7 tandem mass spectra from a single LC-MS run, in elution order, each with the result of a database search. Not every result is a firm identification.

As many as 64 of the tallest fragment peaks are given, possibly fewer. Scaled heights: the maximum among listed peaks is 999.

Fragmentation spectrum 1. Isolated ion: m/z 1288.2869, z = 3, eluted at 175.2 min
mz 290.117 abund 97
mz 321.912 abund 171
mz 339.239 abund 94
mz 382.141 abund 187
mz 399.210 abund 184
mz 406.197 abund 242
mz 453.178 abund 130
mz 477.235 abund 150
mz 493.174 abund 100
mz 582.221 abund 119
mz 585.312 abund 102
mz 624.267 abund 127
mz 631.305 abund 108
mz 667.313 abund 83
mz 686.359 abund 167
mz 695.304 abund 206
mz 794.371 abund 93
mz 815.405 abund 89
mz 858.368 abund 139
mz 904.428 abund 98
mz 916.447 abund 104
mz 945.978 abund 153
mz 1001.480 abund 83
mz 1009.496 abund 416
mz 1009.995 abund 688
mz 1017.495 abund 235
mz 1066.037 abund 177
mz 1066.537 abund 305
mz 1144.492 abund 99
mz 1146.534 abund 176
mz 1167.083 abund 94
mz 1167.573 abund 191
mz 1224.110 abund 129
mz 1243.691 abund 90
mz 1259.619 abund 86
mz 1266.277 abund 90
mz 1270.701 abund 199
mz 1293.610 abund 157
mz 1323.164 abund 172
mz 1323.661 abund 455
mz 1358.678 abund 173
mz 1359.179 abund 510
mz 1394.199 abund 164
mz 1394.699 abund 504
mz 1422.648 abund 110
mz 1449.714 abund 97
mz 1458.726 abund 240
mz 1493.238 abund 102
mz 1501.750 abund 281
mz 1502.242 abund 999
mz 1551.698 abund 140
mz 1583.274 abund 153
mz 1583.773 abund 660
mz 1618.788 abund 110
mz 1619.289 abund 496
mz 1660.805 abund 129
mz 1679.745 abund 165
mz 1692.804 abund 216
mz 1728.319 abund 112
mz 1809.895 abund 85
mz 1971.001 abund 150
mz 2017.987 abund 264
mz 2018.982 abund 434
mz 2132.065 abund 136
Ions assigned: 290.117 -> internal-AM[+15.9949]A, 339.239 -> internal-PLK, 382.141 -> internal-YAM[+15.9949], 399.210 -> y_3, 406.197 -> b_3, 453.178 -> internal-YAM[+15.9949]A, 477.235 -> b_4, 585.312 -> y_5, 624.267 -> b_5, 631.305 -> b_6-CH4SO, 667.313 -> a_6, 686.359 -> y_6, 695.304 -> b_6, 794.371 -> b_7-CH4SO, 815.405 -> y_7, 858.368 -> b_7, 904.428 -> y_15^2, 916.447 -> y_8, 1009.496 -> y_17^2, 1009.995 -> y_17^2 isotope, 1017.495 -> y_9, 1066.037 -> y_18^2, 1066.537 -> y_18^2 isotope, 1144.492 -> b_10, 1146.534 -> y_10, 1293.610 -> y_11, 1323.164 -> y_24^2, 1323.661 -> y_24^2 isotope, 1358.678 -> y_25^2, 1359.179 -> y_25^2 isotope, 1394.199 -> y_26^2, 1394.699 -> y_26^2 isotope, 1422.648 -> y_12, 1449.714 -> y_27-NH3^2, 1493.238 -> y_28-NH3^2, 1501.750 -> y_28^2, 1502.242 -> y_28^2 isotope, 1551.698 -> y_13, 1583.274 -> y_29^2, 1583.773 -> y_29^2 isotope, 1618.788 -> y_30^2, 1619.289 -> y_30^2 isotope, 1679.745 -> y_14, 2017.987 -> y_17, 2018.982 -> y_17 isotope
Ranking:
  IEYAM[+15.9949]AYSQAAAGALSDIPLKQEEFETTETSVSHR at M+3: likely
  IEYAM[+15.9949]AYSQ[+0.9840]AAAGALSDIPLKQEEFETTETSVSHR at M+2: unlikely
  IEYAM[+15.9949]AYSQAAAGALSDIPLKQ[+0.9840]EEFETTETSVSHR at M+2: unlikely

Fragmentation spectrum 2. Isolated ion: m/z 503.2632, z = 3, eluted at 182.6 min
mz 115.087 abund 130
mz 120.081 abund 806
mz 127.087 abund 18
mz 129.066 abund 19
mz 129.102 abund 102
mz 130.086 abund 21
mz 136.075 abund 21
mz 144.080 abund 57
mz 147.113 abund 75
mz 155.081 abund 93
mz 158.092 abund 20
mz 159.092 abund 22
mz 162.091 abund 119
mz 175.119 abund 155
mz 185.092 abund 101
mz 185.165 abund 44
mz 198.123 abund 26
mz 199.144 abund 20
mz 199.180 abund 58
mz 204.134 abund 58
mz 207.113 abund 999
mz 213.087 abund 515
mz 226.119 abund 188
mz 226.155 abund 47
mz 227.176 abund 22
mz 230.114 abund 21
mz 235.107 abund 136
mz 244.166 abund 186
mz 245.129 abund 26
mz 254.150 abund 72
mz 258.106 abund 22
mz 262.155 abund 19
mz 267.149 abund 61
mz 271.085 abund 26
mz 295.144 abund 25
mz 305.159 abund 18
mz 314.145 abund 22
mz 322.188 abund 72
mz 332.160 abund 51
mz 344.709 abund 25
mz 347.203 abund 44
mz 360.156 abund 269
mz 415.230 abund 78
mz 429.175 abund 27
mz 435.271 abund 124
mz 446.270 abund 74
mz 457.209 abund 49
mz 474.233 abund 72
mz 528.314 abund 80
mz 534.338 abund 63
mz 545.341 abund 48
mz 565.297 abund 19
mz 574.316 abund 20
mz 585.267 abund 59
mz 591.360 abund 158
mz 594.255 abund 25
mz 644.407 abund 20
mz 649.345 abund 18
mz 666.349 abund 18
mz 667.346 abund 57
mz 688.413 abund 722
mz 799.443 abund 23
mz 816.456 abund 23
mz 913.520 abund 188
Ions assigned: 120.081 -> immonium F, 127.087 -> internal-PG-CO, 155.081 -> internal-PG, 158.092 -> y_1-NH3, 175.119 -> y_1, 185.092 -> internal-PD-CO, 198.123 -> internal-PQ-CO, 207.113 -> a_2, 213.087 -> internal-PD, 226.119 -> internal-PQ, 235.107 -> b_2, 245.129 -> internal-FP, 254.150 -> internal-PGV, 305.159 -> y_2-NH3, 322.188 -> y_2, 332.160 -> b_3, 344.709 -> y_6^2, 360.156 -> internal-FPD, 429.175 -> b_4-H2O, 435.271 -> y_3, 457.209 -> internal-PDFP, 534.338 -> y_4, 585.267 -> internal-PDFPQ, 591.360 -> y_5, 594.255 -> b_5, 688.413 -> y_6, 799.443 -> y_7-NH3, 913.520 -> y_8
Ranking:
  SFPDFPQPGVLFR at M+1: confident

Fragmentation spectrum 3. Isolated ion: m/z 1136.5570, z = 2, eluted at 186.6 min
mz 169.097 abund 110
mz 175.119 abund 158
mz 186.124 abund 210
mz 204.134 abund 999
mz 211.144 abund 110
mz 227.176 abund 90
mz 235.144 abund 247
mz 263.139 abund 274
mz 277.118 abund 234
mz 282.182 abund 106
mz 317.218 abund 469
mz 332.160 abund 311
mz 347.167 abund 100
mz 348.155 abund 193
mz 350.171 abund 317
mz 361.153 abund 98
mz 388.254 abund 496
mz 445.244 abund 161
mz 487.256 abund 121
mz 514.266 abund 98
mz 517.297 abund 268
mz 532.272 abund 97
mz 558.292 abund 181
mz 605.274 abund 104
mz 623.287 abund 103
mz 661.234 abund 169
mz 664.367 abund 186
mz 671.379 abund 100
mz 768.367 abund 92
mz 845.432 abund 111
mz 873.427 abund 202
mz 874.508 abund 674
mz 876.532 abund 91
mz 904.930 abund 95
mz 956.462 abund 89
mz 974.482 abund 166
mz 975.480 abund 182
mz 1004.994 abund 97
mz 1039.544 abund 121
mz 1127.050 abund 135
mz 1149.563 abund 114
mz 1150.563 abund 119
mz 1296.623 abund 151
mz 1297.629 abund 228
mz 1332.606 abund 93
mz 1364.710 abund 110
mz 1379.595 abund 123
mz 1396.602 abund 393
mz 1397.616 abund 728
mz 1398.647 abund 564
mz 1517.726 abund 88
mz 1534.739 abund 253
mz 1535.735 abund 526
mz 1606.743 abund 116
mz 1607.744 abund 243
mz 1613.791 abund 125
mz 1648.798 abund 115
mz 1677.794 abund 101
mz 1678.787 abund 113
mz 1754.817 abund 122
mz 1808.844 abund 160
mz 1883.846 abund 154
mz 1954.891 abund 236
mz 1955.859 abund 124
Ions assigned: 186.124 -> y_2-H2O, 204.134 -> y_2, 211.144 -> internal-PL, 235.144 -> a_2, 263.139 -> b_2, 277.118 -> internal-FE, 317.218 -> y_3, 332.160 -> b_3-H2O, 348.155 -> internal-FEA, 350.171 -> b_3, 361.153 -> internal-SIC[+57.0215], 388.254 -> y_4, 445.244 -> b_4-H2O, 487.256 -> internal-PLFE, 517.297 -> y_5, 558.292 -> internal-PLFEA, 605.274 -> b_5-H2O, 623.287 -> b_5, 664.367 -> y_6, 671.379 -> internal-PLFEAI, 845.432 -> a_7, 873.427 -> b_7, 874.508 -> y_8, 956.462 -> b_8-H2O, 974.482 -> b_8, 975.480 -> b_8 isotope, 1127.050 -> precursor-NH3^2, 1149.563 -> y_10, 1150.563 -> y_10 isotope, 1296.623 -> y_11, 1297.629 -> y_11 isotope, 1396.602 -> b_11, 1397.616 -> b_11 isotope, 1517.726 -> y_13-NH3, 1534.739 -> y_13, 1535.735 -> y_13 isotope, 1606.743 -> b_13, 1607.744 -> b_13 isotope
Ranking:
  VYSIC[+57.0215]IHTFC[+57.0215]DPLFEAIGK at M+2: confident

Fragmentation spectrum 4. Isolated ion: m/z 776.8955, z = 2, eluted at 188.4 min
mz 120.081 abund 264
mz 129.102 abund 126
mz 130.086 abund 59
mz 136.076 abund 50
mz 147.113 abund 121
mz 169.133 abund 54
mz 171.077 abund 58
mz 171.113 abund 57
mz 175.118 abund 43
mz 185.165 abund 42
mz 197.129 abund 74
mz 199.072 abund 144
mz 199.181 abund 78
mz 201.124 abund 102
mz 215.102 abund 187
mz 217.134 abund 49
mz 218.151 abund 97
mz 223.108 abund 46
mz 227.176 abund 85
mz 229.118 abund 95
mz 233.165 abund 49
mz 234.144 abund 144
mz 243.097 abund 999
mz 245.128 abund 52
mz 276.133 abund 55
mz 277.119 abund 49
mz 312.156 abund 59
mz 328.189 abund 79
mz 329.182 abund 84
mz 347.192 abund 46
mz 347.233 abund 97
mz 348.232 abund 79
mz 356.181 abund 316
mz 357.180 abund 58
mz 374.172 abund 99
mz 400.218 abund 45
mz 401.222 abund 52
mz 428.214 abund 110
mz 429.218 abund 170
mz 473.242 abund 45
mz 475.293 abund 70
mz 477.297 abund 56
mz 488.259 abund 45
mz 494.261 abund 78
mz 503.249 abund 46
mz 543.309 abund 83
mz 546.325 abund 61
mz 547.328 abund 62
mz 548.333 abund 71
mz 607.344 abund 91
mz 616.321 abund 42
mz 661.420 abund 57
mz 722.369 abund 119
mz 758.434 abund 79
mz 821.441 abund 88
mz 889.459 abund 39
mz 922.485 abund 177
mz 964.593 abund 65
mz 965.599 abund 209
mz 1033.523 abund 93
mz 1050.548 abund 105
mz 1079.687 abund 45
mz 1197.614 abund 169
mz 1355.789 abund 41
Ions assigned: 120.081 -> immonium F, 129.102 -> y_1-H2O, 130.086 -> y_1-NH3, 147.113 -> y_1, 201.124 -> y_2-NH3, 215.102 -> a_2, 218.151 -> y_2, 229.118 -> internal-DI, 243.097 -> b_2, 276.133 -> internal-FQ, 277.119 -> internal-FE, 328.189 -> a_3, 329.182 -> y_3-H2O, 347.192 -> y_3, 356.181 -> b_3, 494.261 -> y_4, 503.249 -> b_4, 607.344 -> y_5, 722.369 -> y_6, 821.441 -> y_7, 922.485 -> y_8, 1033.523 -> y_9-NH3, 1050.548 -> y_9, 1197.614 -> y_10
Ranking:
  [+26.0157]-TDIFQTVDLFEAK: probable

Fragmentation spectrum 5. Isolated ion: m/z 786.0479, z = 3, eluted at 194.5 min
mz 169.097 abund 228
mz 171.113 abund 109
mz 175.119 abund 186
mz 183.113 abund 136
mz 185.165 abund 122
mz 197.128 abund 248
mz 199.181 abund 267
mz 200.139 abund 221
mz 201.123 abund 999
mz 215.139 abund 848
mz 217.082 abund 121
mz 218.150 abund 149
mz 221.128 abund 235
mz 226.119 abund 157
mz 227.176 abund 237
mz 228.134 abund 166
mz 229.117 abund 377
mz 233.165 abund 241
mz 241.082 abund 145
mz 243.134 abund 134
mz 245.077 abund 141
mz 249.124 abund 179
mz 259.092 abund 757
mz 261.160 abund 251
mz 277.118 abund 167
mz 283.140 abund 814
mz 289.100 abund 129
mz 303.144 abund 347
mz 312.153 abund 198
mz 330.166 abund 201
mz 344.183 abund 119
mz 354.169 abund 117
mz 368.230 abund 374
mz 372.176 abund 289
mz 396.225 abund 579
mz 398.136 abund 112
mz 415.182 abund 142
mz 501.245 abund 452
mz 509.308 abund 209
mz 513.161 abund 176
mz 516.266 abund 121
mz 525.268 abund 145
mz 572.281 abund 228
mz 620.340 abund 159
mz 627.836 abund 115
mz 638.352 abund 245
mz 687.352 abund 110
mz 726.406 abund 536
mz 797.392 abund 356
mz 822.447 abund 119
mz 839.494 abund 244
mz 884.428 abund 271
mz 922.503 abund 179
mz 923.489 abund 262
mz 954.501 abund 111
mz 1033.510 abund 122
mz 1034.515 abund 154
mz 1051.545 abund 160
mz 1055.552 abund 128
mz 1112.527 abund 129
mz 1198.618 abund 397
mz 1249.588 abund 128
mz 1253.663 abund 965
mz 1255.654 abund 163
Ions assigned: 175.119 -> y_1, 201.123 -> a_2, 229.117 -> b_2, 312.153 -> b_3-H2O, 330.166 -> b_3, 398.136 -> internal-SYM[+15.9949], 415.182 -> internal-PTTD, 513.161 -> internal-DSYM[+15.9949], 516.266 -> y_4, 726.406 -> y_6, 822.447 -> y_7-NH3, 839.494 -> y_7, 954.501 -> y_8, 1055.552 -> y_9, 1253.663 -> y_11
Ranking:
  DLTFDSYM[+15.9949]IPTTDLPLGHFR at M+1: probable

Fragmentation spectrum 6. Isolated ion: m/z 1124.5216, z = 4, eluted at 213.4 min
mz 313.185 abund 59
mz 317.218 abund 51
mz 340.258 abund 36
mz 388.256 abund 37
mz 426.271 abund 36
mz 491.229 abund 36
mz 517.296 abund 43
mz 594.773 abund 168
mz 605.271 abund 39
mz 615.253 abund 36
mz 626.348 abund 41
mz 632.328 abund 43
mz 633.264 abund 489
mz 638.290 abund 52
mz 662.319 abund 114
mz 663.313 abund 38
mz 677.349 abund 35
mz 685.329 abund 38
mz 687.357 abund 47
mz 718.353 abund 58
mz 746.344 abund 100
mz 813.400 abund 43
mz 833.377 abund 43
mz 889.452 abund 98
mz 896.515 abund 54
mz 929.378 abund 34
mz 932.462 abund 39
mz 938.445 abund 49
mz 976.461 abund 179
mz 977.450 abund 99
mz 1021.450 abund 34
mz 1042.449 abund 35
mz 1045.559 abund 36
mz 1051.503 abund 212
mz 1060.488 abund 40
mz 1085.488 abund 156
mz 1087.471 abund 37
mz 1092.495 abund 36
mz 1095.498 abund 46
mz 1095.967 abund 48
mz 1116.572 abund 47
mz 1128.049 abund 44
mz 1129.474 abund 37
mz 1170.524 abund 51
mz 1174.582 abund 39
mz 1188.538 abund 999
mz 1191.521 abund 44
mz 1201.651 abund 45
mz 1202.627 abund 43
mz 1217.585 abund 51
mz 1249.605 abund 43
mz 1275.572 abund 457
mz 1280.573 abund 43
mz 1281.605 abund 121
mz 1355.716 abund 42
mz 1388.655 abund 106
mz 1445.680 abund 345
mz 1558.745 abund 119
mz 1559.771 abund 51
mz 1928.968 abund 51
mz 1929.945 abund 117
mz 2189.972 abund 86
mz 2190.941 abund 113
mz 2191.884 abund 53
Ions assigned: 317.218 -> y_3, 388.256 -> y_4, 517.296 -> y_5, 594.773 -> y_11^2, 632.328 -> y_6, 633.264 -> internal-PSWFD, 638.290 -> y_12^2, 976.461 -> y_9, 977.450 -> b_17-H2O^2, 1021.450 -> b_18-NH3^2, 1051.503 -> y_19-H2O^2, 1085.488 -> b_9, 1095.498 -> b_19^2, 1170.524 -> y_11-H2O, 1188.538 -> y_11, 1275.572 -> y_12, 1280.573 -> b_22^2, 1281.605 -> b_11, 1388.655 -> y_13, 1445.680 -> y_14, 1558.745 -> y_15, 2189.972 -> b_19
Ranking:
  YIC[+57.0215]PHAPVM[+15.9949]PVSLNMNMSMPSWFDIIGLSPDSQEDEAGIK at M+2: probable

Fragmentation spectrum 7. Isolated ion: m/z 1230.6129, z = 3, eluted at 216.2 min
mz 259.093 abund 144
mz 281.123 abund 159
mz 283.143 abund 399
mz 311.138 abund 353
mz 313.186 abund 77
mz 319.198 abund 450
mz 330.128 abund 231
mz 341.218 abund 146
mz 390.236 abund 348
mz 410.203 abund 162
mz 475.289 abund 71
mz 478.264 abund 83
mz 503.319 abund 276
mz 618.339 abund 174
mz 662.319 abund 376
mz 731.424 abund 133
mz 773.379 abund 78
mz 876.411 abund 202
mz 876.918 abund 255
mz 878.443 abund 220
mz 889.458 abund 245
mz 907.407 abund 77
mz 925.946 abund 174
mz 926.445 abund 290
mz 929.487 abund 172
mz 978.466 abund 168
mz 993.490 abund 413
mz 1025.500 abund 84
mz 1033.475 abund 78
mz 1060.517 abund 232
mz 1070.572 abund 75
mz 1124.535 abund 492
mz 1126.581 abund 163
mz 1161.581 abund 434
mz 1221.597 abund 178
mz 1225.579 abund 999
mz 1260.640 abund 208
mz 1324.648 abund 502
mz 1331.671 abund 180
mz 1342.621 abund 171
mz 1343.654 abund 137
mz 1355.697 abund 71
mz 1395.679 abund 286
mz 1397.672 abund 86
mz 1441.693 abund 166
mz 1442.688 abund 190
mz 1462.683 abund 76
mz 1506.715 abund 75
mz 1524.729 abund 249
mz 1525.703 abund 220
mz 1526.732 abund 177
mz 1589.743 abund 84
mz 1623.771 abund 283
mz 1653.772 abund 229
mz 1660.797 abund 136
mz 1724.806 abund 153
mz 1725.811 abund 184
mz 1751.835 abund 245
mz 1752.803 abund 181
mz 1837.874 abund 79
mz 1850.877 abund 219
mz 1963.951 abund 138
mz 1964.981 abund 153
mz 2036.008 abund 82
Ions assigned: 259.093 -> internal-EE, 283.143 -> a_2, 311.138 -> b_2, 319.198 -> y_3, 330.128 -> internal-AEE, 341.218 -> internal-QVL, 390.236 -> y_4, 410.203 -> b_3, 503.319 -> y_5, 618.339 -> y_6, 731.424 -> y_7, 876.411 -> b_17^2, 876.918 -> b_17^2 isotope, 925.946 -> b_18^2, 926.445 -> b_18^2 isotope, 929.487 -> y_9-CH4SO, 993.490 -> y_9, 1124.535 -> y_10, 1161.581 -> y_11-CH4SO, 1221.597 -> b_12, 1225.579 -> y_11, 1324.648 -> y_12, 1395.679 -> y_13, 1506.715 -> b_15-H2O, 1524.729 -> y_14, 1526.732 -> b_29-H2O^2, 1623.771 -> b_16, 1653.772 -> y_15, 1724.806 -> y_16, 1725.811 -> y_16 isotope, 1751.835 -> b_17, 1837.874 -> y_17, 1850.877 -> b_18, 1963.951 -> b_19
Ranking:
  YFVSSGSVSVHADSTVQVLAEEAVTMDM[+15.9949]LDLATAK at M+2: probable

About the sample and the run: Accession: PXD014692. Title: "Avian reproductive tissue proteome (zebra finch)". Source organism: Taeniopygia guttata. Gonads dounced in RIPA buffer, 150 µg protein run on NuPAGE gel, 4 molecular-weight fractions per sample, in-gel trypsin digestion, StageTip desalting; EASY-nLC 1200 C18 215-min gradient, Q Exactive HF Top20 DDA, MaxQuant LFQ. Recorded for this sample: run type: fraction series; extract: RIPA buffer protein extract, SDS-PAGE in-gel tryptic digest. Protein cleavage by trypsin. Fragment ions were generated by HCD.